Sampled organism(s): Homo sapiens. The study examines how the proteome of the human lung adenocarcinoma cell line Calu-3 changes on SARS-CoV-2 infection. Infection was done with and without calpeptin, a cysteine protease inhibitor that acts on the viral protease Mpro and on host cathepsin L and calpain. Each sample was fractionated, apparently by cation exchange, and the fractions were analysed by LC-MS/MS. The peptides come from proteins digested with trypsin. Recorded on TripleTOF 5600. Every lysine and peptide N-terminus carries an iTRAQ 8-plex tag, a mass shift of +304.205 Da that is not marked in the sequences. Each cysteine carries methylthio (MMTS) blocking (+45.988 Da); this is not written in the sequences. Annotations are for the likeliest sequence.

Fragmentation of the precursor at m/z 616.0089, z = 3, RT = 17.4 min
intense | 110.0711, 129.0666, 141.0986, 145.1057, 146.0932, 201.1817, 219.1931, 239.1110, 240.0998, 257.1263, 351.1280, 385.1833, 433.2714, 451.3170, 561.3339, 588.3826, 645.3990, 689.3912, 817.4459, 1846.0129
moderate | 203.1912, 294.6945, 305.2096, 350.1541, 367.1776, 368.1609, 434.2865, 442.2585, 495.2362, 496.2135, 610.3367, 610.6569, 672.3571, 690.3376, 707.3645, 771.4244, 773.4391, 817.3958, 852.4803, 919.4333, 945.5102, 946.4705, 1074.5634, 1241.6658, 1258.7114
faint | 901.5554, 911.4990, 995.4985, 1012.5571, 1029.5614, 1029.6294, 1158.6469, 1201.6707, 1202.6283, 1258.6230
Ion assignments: 1846.0129 -> parent, 433.2714 -> b1, 451.3170 -> y1, 689.3912 -> b3, 645.3990 -> y3, 588.3826 -> y2, 110.0711 -> Imm-H, 561.3339 -> b2, 257.1263 -> internal-QQ, 385.1833 -> internal-QQQ, 817.4459 -> b4, 294.6945 -> y2(2+), 945.5102 -> b5, 707.3645 -> y9(2+), 610.3367 -> parent-NH3(3+), 434.2865 -> y1-NH3, 672.3571 -> b3-NH3, 1012.5571 -> y6-NH3, 1029.5614 -> y6, 1258.6230 -> b8
ID: QQQQQQQGHK - 0.99
Modifications: only the fixed ones
Chemical formula: C63[13C]14H128N26[15N]2O24
Monoisotopic mass: 1845.0067 Da
Error: -1.0 ppm
Backbone bonds with an ion: 8 of 9
Protein match: Nucleobindin-1 (NUCB1, Q02818)
Species: Homo sapiens
Order not shown by the fragments: none